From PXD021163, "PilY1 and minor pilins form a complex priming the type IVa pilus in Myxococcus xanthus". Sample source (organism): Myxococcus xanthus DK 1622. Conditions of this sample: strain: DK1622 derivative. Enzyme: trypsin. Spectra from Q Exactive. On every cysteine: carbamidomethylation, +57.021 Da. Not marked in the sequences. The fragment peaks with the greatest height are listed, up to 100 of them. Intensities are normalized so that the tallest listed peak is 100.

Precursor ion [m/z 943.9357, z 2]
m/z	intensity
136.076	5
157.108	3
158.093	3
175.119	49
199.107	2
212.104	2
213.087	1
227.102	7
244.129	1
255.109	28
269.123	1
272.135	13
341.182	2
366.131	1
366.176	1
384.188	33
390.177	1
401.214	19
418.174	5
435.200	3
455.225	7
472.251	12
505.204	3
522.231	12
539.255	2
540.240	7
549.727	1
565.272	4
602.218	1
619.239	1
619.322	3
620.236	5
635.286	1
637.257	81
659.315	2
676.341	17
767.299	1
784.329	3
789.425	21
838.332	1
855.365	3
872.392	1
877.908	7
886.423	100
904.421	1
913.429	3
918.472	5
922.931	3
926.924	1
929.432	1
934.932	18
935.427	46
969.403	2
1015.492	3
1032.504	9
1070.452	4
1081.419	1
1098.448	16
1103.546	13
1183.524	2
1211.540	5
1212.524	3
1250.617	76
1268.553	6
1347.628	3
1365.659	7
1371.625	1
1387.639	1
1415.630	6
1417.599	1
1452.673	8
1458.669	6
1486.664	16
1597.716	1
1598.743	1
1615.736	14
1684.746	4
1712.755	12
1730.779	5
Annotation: y1 +R at 175.119, y3 +PE at 401.214, y4 +A at 472.251, y5 +F at 619.322, y6 +G at 676.341, y7 +I at 789.425, y8 +E at 918.472, y9 +N at 1032.504, y10 +A at 1103.546, y11 +F at 1250.617, y13 +SD at 1452.673, y14 +Y at 1615.736, y15++ +R at 886.423, b2 +DR at 272.135, b3 +Y at 435.200, b4 +S at 522.231, b5 +D at 637.257, b6 +F at 784.329, b7 +A at 855.365, b8 +N at 969.403, b9 +E at 1098.448, b9++ at 549.727, b10 +I at 1211.540, b11 +G at 1268.553, b12 +F at 1415.630, b13 +A at 1486.664, b15 +PE at 1712.755, y1-H2O at 157.108, y1-NH3 at 158.093, y3-NH3 at 384.188, y4-NH3 at 455.225, y6-NH3 at 659.315, y9-NH3 at 1015.492, y12-H2O at 1347.628, y14-H2O at 1597.716, y15-NH3++ at 877.908, b2-NH3 at 255.109, b3-NH3 at 418.174, b4-NH3 at 505.204, b5-NH3 at 620.236, b6-NH3 at 767.299, b7-NH3 at 838.332, b9-NH3 at 1081.419, a9 at 1070.452, a13 at 1458.669, p-H2O++ at 934.932, p-NH3++ at 935.427, internal-PE-CO at 199.107, internal-PE at 227.102, internal-YSD at 366.131, immonium Y at 136.076
Candidate: DRYSDFANEIGFAPER
Confidence in the match: very strong
Monoisotopic mass: 1885.8595 Da
Bonds covered: 14 of 15
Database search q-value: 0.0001
Protein: Type IV major pilin protein PilA (pilA, Q59589)
Protein positions: 67-82
Species: Myxococcus xanthus
Neutral mass: 1885.857 Da